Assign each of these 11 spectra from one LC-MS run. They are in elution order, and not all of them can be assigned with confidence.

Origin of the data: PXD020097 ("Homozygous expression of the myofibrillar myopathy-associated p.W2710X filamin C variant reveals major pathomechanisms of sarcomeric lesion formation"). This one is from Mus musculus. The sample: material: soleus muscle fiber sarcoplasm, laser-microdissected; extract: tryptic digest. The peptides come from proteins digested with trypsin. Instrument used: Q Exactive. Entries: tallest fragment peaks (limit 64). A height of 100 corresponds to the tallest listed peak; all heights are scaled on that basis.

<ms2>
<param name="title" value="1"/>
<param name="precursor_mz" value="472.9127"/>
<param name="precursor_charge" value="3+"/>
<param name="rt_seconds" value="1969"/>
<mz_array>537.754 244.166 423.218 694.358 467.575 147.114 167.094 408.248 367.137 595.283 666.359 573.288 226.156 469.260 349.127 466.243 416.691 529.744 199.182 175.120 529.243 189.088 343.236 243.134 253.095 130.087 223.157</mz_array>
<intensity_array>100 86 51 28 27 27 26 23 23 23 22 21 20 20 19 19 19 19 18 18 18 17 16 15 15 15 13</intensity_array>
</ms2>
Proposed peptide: NDHISAH[Carbamidomethyl]LEVPK
Est. probability: 70%
Matched peaks: 537.754 (b9(2+)), 244.166 (y2), 147.114 (y1), 367.137 (b3), 226.156 (y2-H2O), 469.260 (y8(2+)), 349.127 (b3-H2O), 466.243 (int ISAH[Carbamidomethyl]), 416.691 (b7(2+)), 529.744 (b9-NH3(2+) iso1), 529.243 (b9-NH3(2+)), 343.236 (y3), 243.134 (int LE), 253.095 (int DH), 130.087 (y1-NH3)

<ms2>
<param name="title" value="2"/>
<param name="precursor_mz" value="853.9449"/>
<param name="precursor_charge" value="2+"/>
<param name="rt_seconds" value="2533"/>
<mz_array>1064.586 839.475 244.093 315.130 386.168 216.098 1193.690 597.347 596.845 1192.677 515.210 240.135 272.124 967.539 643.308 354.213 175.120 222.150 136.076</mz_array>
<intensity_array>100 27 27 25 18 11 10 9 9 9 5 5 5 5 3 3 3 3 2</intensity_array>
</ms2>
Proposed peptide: [Carbamidomethyl]-DAAAEKPGAPGSPLNVR
Est. probability: 70%
Matched peaks: 1064.586 (y11), 839.475 (y8), 244.093 (b2), 315.130 (b3), 386.168 (b4), 216.098 (a2), 1193.690 (y12 iso1), 597.347 (y12(2+) iso1), 596.845 (y12(2+)), 1192.677 (y12), 515.210 (b5), 272.124 (int AAE), 967.539 (y10), 643.308 (b6), 354.213 (int KPGA), 175.120 (y1)

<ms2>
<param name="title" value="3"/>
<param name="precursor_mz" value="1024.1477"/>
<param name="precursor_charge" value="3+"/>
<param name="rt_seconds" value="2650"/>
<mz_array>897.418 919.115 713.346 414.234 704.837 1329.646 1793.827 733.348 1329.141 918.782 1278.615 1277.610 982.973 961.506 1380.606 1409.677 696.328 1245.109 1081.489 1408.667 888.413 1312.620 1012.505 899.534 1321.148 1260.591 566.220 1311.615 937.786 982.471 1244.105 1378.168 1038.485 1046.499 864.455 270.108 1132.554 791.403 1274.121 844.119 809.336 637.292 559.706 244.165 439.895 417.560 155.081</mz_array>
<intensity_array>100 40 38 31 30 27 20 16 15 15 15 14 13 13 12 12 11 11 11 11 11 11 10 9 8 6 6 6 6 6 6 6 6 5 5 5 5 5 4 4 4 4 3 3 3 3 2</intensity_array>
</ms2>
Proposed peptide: GDSGPP[Oxidation]GPQGLQGIP[Oxidation]GTGGPP[Oxidation]GENGKP[Oxidation]GEP[Oxidation]GPK
Est. probability: 35%
Matched peaks: 897.418 (y19(2+)), 713.346 (y7), 414.234 (y4), 704.837 (y14(2+)), 1329.646 (y28(2+) iso1), 1793.827 (y19), 733.348 (y15(2+)), 1329.141 (y28(2+)), 1278.615 (b14 iso1), 1277.610 (b14), 982.973 (y21(2+) iso1), 1409.677 (y14 iso1), 1408.667 (y14), 888.413 (y19-H2O(2+)), 1012.505 (y10), 1260.591 (b14-NH3), 566.220 (b7-H2O), 1311.615 (y13), 937.786 (y30(3+)), 982.471 (y21(2+)), 1244.105 (y26(2+)), 1046.499 (y22(2+)), 809.336 (b9), 244.165 (y2), 155.081 (int GP)

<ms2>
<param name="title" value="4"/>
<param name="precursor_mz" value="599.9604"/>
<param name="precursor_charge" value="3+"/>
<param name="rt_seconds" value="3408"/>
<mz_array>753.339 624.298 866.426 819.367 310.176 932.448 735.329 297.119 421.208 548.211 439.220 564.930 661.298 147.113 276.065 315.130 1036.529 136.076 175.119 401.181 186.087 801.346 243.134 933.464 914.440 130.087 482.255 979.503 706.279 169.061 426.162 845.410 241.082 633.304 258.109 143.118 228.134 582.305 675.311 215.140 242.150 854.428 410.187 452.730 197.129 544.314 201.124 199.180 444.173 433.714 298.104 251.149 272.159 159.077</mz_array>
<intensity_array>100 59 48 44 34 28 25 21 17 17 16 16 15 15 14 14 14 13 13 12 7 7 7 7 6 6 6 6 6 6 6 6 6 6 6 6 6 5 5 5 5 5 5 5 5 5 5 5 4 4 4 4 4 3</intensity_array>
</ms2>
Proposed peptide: [Carbamidomethyl]-SKC[Carbamidomethyl]DITGLIEGQEYK
Est. probability: 70%
Matched peaks: 753.339 (y6), 624.298 (y5), 866.426 (y7), 819.367 (b7), 310.176 (y2), 932.448 (b8), 735.329 (y6-H2O), 297.119 (int EGQ-H2O), 421.208 (y3-H2O), 548.211 (b4), 439.220 (y3), 661.298 (b5), 147.113 (y1), 276.065 (int C[Carbamidomethyl]D), 315.130 (int EGQ), 1036.529 (y9), 136.076 (imm(Y)), 401.181 (b7-H2O(2+)), 186.087 (int GQ), 801.346 (b7-H2O), 243.134 (int IE), 914.440 (b8-H2O), 130.087 (y1-NH3), 979.503 (y8), 633.304 (a5), 258.109 (int QE), 215.140 (int IT), 410.187 (b7(2+)), 197.129 (int IT-H2O), 444.173 (int EGQE), 433.714 (y7(2+)), 272.159 (int ITG), 159.077 (int TG)

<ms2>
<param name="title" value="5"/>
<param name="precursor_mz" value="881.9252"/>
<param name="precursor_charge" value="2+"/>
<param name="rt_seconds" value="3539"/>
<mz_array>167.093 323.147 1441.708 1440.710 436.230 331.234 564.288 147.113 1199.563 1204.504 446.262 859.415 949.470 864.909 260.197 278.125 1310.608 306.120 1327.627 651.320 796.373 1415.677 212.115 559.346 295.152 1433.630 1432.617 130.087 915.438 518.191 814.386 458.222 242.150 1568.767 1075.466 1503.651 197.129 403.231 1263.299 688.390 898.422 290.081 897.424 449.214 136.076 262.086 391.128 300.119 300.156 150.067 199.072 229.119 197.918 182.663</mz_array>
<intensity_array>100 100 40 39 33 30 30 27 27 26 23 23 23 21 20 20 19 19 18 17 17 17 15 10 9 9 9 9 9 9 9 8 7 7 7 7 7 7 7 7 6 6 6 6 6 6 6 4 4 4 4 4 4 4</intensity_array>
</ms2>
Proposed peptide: H[Carbamidomethyl]QIQSYTC[Carbamidomethyl]EIDALK
Est. probability: 70%
Lower-ranked matches: [Carbamidomethyl]-HQIQSYTC[Carbamidomethyl]EIDALK (prob. 20%)
Positional isomers that this scan does not fully resolve.
Matched peaks (first sequence): 167.093 (a1), 323.147 (b2), 1441.708 (y12 iso1), 1440.710 (y12), 436.230 (b3), 331.234 (y3), 564.288 (b4), 147.113 (y1), 1199.563 (y10), 1204.504 (b9), 446.262 (y4), 949.470 (y8), 260.197 (y2), 1310.608 (y11-NH3), 306.120 (b2-NH3), 1327.627 (y11), 651.320 (b5), 796.373 (b6-H2O), 559.346 (y5), 295.152 (a2), 1433.630 (b11 iso1), 1432.617 (b11), 130.087 (y1-NH3), 915.438 (b7), 518.191 (int C[Carbamidomethyl]EID), 814.386 (b6), 458.222 (b7(2+)), 242.150 (int QI), 1568.767 (y13), 1075.466 (b8), 1503.651 (b12), 688.390 (y6), 898.422 (b7-H2O iso1), 290.081 (int C[Carbamidomethyl]E), 897.424 (b7-H2O), 449.214 (b7-H2O(2+)), 136.076 (imm(Y)), 262.086 (int TC[Carbamidomethyl]), 391.128 (int TC[Carbamidomethyl]E), 300.156 (int IDA), 229.119 (int ID)

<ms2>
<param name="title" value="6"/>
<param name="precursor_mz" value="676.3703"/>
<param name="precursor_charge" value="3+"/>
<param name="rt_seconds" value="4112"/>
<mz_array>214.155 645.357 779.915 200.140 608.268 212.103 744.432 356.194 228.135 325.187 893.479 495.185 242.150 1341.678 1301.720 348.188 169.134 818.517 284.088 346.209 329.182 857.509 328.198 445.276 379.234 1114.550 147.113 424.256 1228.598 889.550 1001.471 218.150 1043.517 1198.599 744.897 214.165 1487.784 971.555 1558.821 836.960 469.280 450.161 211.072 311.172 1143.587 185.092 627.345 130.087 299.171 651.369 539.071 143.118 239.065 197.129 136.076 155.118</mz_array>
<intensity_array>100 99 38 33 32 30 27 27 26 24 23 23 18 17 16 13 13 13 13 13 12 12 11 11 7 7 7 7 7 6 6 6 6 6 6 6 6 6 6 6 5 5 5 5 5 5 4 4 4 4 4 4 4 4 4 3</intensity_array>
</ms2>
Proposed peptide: [Carbamidomethyl]-AINIAGETSSHAFLLVQAK
Est. probability: 65%
Matched peaks: 214.155 (a2), 779.915 (y15(2+)), 200.140 (y2-H2O), 356.194 (b3), 228.135 (int IN), 893.479 (y17(2+)), 242.150 (b2), 1301.720 (y12), 818.517 (y7), 346.209 (y3), 329.182 (y3-NH3), 328.198 (a3), 445.276 (y4), 147.113 (y1), 889.550 (y8), 218.150 (y2), 1487.784 (y14), 1558.821 (y15), 469.280 (b4), 130.087 (y1-NH3), 299.171 (int NIA), 651.369 (y12(2+))

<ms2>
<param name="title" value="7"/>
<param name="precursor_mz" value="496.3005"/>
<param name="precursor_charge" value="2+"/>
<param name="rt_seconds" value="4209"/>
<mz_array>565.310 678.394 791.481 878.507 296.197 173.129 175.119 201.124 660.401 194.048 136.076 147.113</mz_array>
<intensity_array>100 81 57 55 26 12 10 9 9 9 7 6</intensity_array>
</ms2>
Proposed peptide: LSLLSK[Formyl]FR
Est. probability: 85%
Modifications: formylation on K6; Precursor mass error: +0.2 ppm
Matched peaks: 565.310 (y4), 678.394 (y5), 791.481 (y6), 878.507 (y7), 296.197 (b3-H2O), 173.129 (a2), 175.119 (y1), 201.124 (b2)

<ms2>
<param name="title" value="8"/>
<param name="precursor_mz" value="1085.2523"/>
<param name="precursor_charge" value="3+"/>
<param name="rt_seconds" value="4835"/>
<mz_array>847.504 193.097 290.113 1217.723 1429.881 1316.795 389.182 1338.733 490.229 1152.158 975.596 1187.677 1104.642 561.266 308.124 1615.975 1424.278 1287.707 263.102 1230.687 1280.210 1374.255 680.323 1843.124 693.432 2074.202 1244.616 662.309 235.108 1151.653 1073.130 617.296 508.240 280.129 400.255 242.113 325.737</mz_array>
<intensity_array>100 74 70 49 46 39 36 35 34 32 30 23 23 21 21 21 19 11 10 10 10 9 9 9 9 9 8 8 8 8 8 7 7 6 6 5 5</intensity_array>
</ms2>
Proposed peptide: [Carbamidomethyl]-YSVTATNSAGTATENLSVIVLEKPGPPVGPVK
Est. probability: 75%
Matched peaks: 847.504 (y9), 193.097 (a1), 290.113 (b2-H2O), 1217.723 (y12), 1429.881 (y14), 1316.795 (y13), 389.182 (b3-H2O), 490.229 (b4-H2O), 975.596 (y10), 1104.642 (y11), 561.266 (b5-H2O), 308.124 (b2), 1615.975 (y16), 1424.278 (y29(2+)), 1287.707 (y26(2+)), 1230.687 (y25(2+)), 680.323 (b6), 693.432 (y7), 662.309 (b6-H2O), 1151.653 (y23(2+)), 508.240 (b4), 280.129 (a2), 400.255 (y4)

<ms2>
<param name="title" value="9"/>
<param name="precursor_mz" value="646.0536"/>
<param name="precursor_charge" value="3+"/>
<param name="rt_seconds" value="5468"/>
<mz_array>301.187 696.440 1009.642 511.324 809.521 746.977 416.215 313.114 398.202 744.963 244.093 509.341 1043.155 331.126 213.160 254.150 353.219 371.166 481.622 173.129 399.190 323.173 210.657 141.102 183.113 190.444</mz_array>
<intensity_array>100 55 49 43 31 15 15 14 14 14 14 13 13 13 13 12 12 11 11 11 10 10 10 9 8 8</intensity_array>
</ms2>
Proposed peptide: none found

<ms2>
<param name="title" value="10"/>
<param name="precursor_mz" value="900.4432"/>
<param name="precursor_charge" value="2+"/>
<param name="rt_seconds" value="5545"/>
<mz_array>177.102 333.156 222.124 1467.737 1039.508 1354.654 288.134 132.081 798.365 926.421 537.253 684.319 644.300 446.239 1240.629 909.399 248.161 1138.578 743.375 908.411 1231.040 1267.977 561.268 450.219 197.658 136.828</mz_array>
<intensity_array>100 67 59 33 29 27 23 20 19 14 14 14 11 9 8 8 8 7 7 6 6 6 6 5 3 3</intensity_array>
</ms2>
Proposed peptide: [Carbamidomethyl]-FQLDTVLQNFSSDTK
Est. probability: 70%
Matched peaks: 177.102 (a1), 333.156 (b2), 1467.737 (y13), 1039.508 (y9), 1354.654 (y12), 798.365 (y7), 926.421 (y8), 537.253 (y5), 684.319 (y6), 644.300 (b5-H2O), 446.239 (b3), 909.399 (y8-NH3), 248.161 (y2), 1138.578 (y10), 743.375 (b6-H2O), 908.411 (y8-H2O), 561.268 (b4), 450.219 (y4)

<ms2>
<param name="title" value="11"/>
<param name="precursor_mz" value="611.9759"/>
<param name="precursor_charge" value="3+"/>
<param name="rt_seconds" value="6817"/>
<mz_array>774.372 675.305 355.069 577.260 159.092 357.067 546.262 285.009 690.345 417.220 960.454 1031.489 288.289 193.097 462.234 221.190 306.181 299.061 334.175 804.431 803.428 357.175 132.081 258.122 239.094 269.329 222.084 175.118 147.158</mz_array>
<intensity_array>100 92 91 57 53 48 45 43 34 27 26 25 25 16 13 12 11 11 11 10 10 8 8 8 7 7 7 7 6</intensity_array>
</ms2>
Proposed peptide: [Carbamidomethyl]-YLQDLLAWVEENQR
Est. probability: 75%
Matched peaks: 774.372 (y6), 675.305 (y5), 577.260 (b4), 159.092 (imm(W)), 546.262 (y4), 690.345 (b5), 417.220 (y3), 960.454 (y7), 1031.489 (y8), 193.097 (a1), 462.234 (b3), 306.181 (a2), 334.175 (b2), 804.431 (b6 iso1), 803.428 (b6), 357.175 (int LQD), 258.122 (int AW), 175.118 (y1)